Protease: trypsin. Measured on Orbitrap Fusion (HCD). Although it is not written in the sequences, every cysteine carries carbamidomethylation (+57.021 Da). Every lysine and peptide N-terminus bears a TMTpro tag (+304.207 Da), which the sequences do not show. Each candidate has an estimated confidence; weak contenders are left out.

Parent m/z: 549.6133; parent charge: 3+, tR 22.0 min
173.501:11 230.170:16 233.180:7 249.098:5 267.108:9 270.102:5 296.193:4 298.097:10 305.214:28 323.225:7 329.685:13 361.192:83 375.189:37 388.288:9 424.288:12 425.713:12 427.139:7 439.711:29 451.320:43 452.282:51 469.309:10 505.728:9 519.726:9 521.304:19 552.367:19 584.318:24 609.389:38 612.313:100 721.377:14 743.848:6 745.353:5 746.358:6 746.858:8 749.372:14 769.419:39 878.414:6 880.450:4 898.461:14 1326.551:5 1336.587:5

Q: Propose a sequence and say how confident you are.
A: FCHECGTK
ID confidence: 99%
Alternative assignments: nothing close

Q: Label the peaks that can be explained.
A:
int. HE-H2O 249.098
int. HE 267.108
int. CH-CO 270.102
y3-H2O++ 296.193
int. CH 298.097
cleaved tag 305.214
b3++ 375.189
a1 424.288
int. CHE 427.139
b4++ 439.711
y1 451.320
b1 452.282
b5++ 519.726
y2 552.367
a2 584.318
y3 609.389
b2 612.313
a3 721.377
b3 749.372
y4 769.419
b4 878.414
y5-H2O 880.450
y5 898.461

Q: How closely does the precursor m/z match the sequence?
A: Using the theoretical m/z of 549.6140, one obtains an error of -1.3 ppm.

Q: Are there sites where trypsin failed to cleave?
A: None.

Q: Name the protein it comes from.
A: Zinc finger C2HC domain-containing protein 1A (Zc2hc1a, A0A8I6AU51), residues 360 to 367.

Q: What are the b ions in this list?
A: b1, b2, b3, b4 and b5.